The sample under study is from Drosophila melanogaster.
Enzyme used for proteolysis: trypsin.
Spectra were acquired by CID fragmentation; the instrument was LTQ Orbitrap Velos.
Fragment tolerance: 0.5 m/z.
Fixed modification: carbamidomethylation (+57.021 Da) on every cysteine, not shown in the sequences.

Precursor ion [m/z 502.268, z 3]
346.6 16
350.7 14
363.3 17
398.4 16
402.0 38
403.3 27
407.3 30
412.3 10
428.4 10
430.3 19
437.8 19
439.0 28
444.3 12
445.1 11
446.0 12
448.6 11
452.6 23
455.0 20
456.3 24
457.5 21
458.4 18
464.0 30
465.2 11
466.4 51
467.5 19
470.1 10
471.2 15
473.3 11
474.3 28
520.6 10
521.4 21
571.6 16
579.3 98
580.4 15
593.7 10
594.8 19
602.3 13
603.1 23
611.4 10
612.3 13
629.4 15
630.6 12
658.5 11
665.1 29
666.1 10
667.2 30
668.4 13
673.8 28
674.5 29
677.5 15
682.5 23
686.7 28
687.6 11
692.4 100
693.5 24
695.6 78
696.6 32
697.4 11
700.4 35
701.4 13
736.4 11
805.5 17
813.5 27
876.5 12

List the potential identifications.
SASAIAQALLSESEK
Posterior probability: 99%

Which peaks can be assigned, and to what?
363.3: y3
579.3: y5
692.4: y6
805.5: y7
876.5: y8
439.0: y8^2
430.3: b5
629.4: b7
700.4: b8
813.5: b9
407.3: b9^2
464.0: b10^2
580.4: y5 M+1
693.5: y6 M+1
701.4: b8 M+1

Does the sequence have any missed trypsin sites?
Zero.